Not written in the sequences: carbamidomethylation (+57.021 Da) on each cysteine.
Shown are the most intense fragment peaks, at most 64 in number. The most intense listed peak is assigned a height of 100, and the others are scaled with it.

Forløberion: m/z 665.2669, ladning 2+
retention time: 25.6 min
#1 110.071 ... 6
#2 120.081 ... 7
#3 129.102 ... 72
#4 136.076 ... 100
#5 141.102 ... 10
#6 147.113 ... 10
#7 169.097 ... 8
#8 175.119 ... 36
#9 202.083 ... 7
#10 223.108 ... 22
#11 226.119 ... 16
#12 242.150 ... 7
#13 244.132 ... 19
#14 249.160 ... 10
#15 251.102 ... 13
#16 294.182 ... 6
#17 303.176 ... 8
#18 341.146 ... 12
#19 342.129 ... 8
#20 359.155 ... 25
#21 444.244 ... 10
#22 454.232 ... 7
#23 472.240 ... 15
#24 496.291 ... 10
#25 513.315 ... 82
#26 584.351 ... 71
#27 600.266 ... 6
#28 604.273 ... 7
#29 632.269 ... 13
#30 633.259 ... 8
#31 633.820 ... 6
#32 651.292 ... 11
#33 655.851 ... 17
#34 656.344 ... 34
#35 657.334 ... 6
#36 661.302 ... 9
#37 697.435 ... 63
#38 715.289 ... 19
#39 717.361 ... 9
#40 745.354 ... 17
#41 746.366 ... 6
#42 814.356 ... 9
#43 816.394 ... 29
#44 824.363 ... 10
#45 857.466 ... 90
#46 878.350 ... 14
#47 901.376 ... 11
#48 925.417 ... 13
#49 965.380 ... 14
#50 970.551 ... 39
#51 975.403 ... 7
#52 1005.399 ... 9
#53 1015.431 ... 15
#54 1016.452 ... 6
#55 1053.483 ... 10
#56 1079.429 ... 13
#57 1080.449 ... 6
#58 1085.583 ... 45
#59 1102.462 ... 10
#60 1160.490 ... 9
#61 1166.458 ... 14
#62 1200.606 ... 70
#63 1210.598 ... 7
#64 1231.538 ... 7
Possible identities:
#1 YSNSYDM[Oxidation]FMR (tentative, 60%)
#2 YSNSYDMFM[Oxidation]R (speculative, 35%)
The doubt is over which residue is modified.
Neutral mass: 1328.519 Da
Matched peaks, assuming the first:
F immonium 120.081
Y immonium 136.076
y1 175.119
a2 223.108
b2 251.102
y4 600.266
y5-64 651.292
y5 715.289
y6-64 814.356
y6 878.350
y7 965.380
y8-64 1015.431
y8 1079.429
y9-64 1102.462
y9 1166.458
Probable second peptide in the scan: KDDLCLAPIQR [z=2] - y2 303.176, b3 359.155, b4 472.240, y4 513.315, y5 584.351, b5 632.269, y6 697.435, b6 745.354, b7 816.394, y7 857.466, y8 970.551, y10 1200.606

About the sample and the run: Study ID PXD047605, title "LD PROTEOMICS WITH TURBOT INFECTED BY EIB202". The analysed material came from Scophthalmus maximus. Experimental condition: material: liver lipid droplets; time: 48 hours post-injection; treatment: PBS injection (control). The proteins underwent trypsin digestion. Instrument: Q Exactive HF; fragmentation: HCD.